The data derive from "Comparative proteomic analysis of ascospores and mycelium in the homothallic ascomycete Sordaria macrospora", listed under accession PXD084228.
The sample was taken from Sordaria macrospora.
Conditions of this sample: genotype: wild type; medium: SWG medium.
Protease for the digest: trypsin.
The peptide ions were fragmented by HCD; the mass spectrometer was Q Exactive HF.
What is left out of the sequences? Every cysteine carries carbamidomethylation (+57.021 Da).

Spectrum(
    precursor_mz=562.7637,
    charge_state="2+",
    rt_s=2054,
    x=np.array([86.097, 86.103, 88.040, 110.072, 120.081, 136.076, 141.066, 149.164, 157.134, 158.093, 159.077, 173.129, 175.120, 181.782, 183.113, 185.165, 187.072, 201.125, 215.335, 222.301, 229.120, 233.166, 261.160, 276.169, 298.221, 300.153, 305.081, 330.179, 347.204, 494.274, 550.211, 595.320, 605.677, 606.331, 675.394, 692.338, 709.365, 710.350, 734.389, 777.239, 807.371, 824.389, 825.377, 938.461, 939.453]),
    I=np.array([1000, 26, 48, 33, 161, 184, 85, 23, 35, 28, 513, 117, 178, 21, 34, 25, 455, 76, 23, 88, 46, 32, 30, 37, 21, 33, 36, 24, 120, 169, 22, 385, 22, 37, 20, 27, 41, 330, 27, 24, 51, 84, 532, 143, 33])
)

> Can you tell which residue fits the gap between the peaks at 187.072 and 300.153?
The match is leucine or isoleucine (L/I): gap 113.081, residue mass 113.084.

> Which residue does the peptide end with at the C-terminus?
Arginine, written R.

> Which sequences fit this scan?
* DALDN[+0.9840]TFATR 0.99

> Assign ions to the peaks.
86.097 (imm. L/I), 88.040 (a1), 120.081 (imm. F), 158.093 (y1-NH3), 159.077 (a2), 175.120 (y1), 187.072 (b2), 201.125 (LD-CO internal), 229.120 (LD internal), 276.169 (y2), 300.153 (b3), 330.179 (y3-NH3), 347.204 (y3), 494.274 (y4), 595.320 (y5), 692.338 (y6-H2O), 710.350 (y6), 807.371 (y7-H2O), 825.377 (y7), 938.461 (y8)

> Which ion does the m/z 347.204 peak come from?
m/z 347.204 is identified as y3, representing the last 3 residues (ATR), charge 1+.